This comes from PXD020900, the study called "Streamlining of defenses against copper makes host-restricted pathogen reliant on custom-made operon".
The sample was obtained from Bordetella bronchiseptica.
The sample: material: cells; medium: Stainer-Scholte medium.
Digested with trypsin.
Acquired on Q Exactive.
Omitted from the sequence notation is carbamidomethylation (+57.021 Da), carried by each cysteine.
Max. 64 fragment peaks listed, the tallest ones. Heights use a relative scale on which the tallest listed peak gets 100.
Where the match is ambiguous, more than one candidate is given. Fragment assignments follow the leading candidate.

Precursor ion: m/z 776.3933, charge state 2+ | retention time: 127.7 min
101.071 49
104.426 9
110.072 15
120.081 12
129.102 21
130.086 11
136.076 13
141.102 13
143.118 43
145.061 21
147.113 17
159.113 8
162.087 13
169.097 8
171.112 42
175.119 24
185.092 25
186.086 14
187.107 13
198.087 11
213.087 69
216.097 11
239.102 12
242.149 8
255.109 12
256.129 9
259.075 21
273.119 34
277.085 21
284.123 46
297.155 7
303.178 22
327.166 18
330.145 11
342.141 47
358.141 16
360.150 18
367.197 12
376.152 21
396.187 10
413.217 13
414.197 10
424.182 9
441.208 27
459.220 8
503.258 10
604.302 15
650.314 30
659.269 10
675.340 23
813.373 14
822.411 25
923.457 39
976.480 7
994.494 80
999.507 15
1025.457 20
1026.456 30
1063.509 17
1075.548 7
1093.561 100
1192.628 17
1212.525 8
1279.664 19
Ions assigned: 175.119 (y1); 303.178 (y2); 503.258 (y4); 604.302 (y5); 675.340 (y6); 822.411 (y7); 923.457 (y8); 994.494 (y9); 1093.561 (y10); 1192.628 (y11); 1279.664 (y12); 145.061 (b2); 273.119 (b3); 360.150 (b4); 459.220 (b5); 976.480 (y9-H2O); 1075.548 (y10-H2O); 255.109 (b3-H2O); 342.141 (b4-H2O); 441.208 (b5-H2O); 159.113 (internal SV-CO); 169.097 (internal SV-H2O); 186.086 (internal GQ); 187.107 (internal SV); 198.087 (internal QS-H2O); 216.097 (internal QS); 101.071 (Q immonium); 120.081 (F immonium)
Plausible peptides:
#1 SGQSVVATFATAEQR: very high
Modifications: none; Chemical formula: C65H106N20O24; Theoretical neutral mass: 1550.7689 Da; Backbone bonds with an ion: 12 of 14; Protein match: Protein translocase subunit SecD (secD, A0ABR4R998); Protein positions: 183-197; Taxon: Bordetella bronchiseptica; Residues whose order the peaks leave open: S1-G2, A12-E13
Apparently also in the isolation window: GIAPDAPDYPADGYK, 2+, precursor 775.36. Ions: 147.113 (y1); 171.112 (b2); 242.149 (b3); 367.197 (y3); 650.314 (y6); 813.373 (y7); 1025.457 (y9)